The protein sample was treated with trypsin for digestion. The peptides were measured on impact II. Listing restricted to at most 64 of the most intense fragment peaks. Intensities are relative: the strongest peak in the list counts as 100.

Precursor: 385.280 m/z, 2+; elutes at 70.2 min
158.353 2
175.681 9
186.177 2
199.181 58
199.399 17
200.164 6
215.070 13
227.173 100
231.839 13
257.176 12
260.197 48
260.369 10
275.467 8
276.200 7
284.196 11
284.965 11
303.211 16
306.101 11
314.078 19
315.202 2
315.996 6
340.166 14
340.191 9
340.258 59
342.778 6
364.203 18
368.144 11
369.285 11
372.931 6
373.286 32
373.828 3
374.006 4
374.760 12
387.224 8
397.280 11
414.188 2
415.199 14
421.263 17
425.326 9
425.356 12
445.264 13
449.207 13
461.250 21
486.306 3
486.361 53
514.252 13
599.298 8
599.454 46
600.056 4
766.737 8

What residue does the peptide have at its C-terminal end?
Lysine (K)

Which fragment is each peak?
y2 at 260.197 | b3 at 284.196 | int(LLL) at 340.258 | a4 at 369.285 | y3 at 373.286 | b4 at 397.280 | y4 at 486.361 | y5 at 599.454

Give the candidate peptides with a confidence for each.
#1 GLLLLLK [90%]

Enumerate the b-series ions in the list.
b3 and b4.